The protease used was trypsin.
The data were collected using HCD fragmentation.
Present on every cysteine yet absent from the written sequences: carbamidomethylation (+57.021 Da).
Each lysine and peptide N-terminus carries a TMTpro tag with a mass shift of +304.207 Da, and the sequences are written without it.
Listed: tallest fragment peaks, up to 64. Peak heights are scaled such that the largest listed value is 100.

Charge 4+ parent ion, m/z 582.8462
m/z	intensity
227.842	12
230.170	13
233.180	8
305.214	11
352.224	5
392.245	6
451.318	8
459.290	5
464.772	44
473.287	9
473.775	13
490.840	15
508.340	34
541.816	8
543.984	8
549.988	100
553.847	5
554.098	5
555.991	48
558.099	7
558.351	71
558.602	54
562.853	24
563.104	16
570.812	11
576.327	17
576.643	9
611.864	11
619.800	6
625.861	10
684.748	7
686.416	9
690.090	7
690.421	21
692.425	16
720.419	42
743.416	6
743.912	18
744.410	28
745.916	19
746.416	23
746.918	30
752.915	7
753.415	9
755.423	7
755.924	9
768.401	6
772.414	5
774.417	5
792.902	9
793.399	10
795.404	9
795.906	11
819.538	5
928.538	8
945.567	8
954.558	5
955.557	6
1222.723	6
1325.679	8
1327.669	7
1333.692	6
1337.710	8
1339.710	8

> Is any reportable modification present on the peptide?
Yes. Mods: phosphorylation on S7.

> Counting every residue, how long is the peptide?
A total of 11 residues.

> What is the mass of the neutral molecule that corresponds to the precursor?
Multiplying (m/z − 1.00728) by 4 gives a neutral mass of 2327.356 Da.

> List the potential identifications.
RLEIEHS[Phospho]VPKK [confident]

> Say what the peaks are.
intact tag = 305.214 | b3(2+) = 352.224 | y1 = 451.318 | b5-NH3(2+) = 464.772 | b5(2+) = 473.287 | y3(2+) = 490.840 | b6(2+) = 541.816 | p-H3PO4(4+) = 558.351 | p-H3PO4(4+) iso1 = 558.602 | b7-H3PO4(2+) = 576.327 | b8-H3PO4(2+) = 625.861 | b3-NH3 = 686.416 | b5-NH3 = 928.538 | b5 = 945.567